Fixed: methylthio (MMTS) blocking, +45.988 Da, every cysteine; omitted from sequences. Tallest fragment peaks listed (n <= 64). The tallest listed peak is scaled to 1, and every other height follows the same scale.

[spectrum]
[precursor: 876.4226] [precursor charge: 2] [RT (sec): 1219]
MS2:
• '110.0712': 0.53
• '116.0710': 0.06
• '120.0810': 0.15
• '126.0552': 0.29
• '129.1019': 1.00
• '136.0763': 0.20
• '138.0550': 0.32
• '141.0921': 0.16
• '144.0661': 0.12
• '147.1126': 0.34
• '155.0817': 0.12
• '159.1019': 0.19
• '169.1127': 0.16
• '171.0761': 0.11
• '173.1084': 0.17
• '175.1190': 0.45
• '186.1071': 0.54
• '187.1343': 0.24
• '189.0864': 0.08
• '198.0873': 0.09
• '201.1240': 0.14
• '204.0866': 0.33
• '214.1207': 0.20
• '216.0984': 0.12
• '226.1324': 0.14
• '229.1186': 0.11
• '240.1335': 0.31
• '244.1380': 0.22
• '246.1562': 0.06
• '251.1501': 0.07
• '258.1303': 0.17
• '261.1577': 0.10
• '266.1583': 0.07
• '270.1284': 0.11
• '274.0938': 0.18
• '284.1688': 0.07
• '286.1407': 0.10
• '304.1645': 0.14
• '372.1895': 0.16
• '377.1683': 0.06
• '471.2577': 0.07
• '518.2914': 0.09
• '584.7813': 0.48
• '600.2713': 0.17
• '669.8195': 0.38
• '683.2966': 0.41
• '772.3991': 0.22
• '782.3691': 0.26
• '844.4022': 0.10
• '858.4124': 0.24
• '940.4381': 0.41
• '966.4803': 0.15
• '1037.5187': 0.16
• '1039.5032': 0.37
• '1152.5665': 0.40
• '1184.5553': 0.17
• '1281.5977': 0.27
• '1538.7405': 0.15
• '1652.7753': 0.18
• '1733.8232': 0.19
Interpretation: EKNVEDAAIVGYSDNK (prob. 99%)
PTMs: none
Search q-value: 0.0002
Neutral mass: 1750.831 Da
Ions assigned:
| m/z | ion |
|---|---|
| 129.1019 | y1-H2O |
| 683.2966 | y6 |
| 1152.5665 | y11 |
| 147.1126 | y1 |
| 240.1335 | b2-H2O |
| 1281.5977 | y12 |
| 782.3691 | y7 |
| 136.0763 | Imm-Y |
| 372.1895 | b3 |
| 1037.5187 | y10 |
| 966.4803 | y9 |
| 261.1577 | y2 |
| 471.2577 | b4 |

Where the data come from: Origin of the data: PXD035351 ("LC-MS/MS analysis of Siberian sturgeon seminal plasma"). Sample: Acipenser baerii. Conditions of this sample: material: seminal plasma; treatment: LH-RH injection. The peptides result from digestion with trypsin. These spectra were measured on Orbitrap Exploris 480.